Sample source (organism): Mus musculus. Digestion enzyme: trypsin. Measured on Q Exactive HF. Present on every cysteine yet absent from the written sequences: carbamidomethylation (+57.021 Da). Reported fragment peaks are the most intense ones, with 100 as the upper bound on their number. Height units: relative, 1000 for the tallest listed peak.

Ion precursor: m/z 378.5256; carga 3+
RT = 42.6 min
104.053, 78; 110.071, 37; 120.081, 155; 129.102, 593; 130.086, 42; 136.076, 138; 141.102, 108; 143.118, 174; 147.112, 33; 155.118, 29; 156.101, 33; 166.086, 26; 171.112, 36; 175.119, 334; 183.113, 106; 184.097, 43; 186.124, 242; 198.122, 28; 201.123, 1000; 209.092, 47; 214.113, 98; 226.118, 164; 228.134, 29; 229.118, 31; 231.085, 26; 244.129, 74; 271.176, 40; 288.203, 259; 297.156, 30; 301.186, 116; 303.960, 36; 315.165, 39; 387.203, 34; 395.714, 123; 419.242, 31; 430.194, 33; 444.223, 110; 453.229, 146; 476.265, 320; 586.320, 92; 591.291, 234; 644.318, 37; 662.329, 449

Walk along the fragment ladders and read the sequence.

A neutral mass of 1132.555 Da follows from the precursor at m/z 378.5256 with charge 3+.

y series, read from the C-terminus, starting from water plus a proton (19.018):
y1 175.119: +156.101 = R
y2 288.203: +113.084 = L/I
y3 419.242: +131.039 = M
y4 476.265: +57.023 = G
y5 591.291: +115.026 = D
y6 662.329: +71.038 = A
Remainder from the last y ion to MH+: 471.23 = a stretch of undetermined residues

So far the sequence reads <gap 471.23>ADGMLR, with masses in place of the unread parts. I and L are not distinguished.

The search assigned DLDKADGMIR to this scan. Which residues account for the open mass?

Gap 471.23 -> DLDK (471.233)
Calculated mass 1132.555 Da; observed 1132.555 Da.

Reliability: confident
Annotated peaks: 201.123 a2 | 662.329 y6 | 175.119 y1 | 476.265 y4 | 288.203 y2 | 591.291 y5 | 453.229 y8^2+ | 395.714 y7^2+ | 444.223 y8-18^2+ | 104.053 imm(M) | 244.129 int DK | 271.176 y2-17 | 315.165 int DKA | 644.318 y6-18 | 387.203 y7-17^2+ | 430.194 int DKAD | 419.242 y3 | 229.118 b2